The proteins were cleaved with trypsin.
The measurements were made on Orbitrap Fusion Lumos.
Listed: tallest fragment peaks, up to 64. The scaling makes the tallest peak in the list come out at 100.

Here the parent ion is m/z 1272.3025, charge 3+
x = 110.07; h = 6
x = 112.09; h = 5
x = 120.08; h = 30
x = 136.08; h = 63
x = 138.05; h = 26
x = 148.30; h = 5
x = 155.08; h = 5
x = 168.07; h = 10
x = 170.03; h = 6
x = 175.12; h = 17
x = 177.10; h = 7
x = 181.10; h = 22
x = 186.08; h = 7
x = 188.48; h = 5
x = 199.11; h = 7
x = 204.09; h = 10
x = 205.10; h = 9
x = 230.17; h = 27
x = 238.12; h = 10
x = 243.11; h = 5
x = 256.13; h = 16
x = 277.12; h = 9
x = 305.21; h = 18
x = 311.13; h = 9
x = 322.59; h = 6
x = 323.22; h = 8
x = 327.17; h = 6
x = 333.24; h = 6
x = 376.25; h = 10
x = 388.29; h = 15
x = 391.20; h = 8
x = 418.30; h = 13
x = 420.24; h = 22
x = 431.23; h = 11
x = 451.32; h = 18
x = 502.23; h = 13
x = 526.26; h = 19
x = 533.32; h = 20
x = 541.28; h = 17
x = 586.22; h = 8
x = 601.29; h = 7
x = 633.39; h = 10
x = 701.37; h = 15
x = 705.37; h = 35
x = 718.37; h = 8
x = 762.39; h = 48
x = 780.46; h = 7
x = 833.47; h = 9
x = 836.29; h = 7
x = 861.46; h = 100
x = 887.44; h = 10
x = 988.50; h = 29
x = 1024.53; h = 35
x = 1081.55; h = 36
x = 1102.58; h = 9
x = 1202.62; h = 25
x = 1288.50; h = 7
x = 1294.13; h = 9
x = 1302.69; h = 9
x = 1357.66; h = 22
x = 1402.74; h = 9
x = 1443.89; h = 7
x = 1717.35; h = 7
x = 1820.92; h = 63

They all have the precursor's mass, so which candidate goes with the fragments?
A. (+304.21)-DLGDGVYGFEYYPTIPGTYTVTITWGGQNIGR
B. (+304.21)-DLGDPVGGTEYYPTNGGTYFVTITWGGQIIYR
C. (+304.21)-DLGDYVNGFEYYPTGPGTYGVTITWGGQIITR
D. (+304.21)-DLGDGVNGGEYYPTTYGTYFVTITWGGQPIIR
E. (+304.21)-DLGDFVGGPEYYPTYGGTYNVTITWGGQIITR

Best fit: A

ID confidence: 99%
Fragment ions:
175.12: y1+
701.37: y7+
887.44: y8+
988.50: y9+
1202.62: y11+
1402.74: y13+
1820.92: y17+
1294.13: y23++
420.24: b1+
533.32: b2+
705.37: b4+
762.39: b5+
861.46: b6+
1024.53: b7+
1081.55: b8+
1357.66: b10+
833.47: a6+
155.08: int(PG)
177.10: int(GF-CO)
181.10: int(PT-H2O)
199.11: int(PT)
205.10: int(GF)
238.12: int(PGT-H2O)
243.11: int(QN)
256.13: int(PGT)
277.12: int(FE)
112.09: imm(R-NH3)
120.08: imm(F)
136.08: imm(Y)
305.21: tag ion